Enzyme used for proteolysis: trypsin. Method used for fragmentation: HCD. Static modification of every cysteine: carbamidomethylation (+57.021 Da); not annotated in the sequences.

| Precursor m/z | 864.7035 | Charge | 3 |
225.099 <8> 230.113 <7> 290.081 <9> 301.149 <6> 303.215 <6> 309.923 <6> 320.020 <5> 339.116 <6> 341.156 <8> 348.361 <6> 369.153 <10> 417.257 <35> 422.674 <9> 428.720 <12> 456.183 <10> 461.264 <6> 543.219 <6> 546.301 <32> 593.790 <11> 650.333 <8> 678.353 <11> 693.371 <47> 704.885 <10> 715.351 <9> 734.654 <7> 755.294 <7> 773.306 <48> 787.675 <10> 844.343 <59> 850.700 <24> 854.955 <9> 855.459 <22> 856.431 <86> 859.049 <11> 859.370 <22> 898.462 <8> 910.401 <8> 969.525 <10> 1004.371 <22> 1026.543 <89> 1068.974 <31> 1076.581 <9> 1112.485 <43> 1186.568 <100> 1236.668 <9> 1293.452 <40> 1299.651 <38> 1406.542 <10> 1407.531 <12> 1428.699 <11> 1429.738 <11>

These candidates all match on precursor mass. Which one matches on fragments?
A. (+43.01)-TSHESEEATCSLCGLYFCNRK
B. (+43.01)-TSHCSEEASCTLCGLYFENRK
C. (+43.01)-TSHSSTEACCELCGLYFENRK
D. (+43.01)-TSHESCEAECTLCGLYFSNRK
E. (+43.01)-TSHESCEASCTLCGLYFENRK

It's C: (+43.01)-TSHSSTEACCELCGLYFENRK.

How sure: 0.99
Ions assigned: 225.099 int. SH; 290.081 int. CE; 303.215 y(2); 341.156 a(3); 369.153 b(3); 417.257 y(3); 422.674 b(8)²⁺; 428.720 y(6)²⁺; 456.183 b(4); 543.219 b(5); 546.301 y(4); 593.790 y(9)²⁺; 650.333 y(10)²⁺; 693.371 y(5); 755.294 b(7)-H2O; 773.306 b(7); 787.675 y(19)³⁺; 844.343 b(8); 856.431 y(6); 910.401 y(14)²⁺; 969.525 y(7); 1004.371 b(9); 1026.543 y(8); 1068.974 y(17)²⁺; 1112.485 y(18)²⁺; 1186.568 y(9); 1293.452 b(11); 1299.651 y(10); 1406.542 b(12); 1428.699 y(11)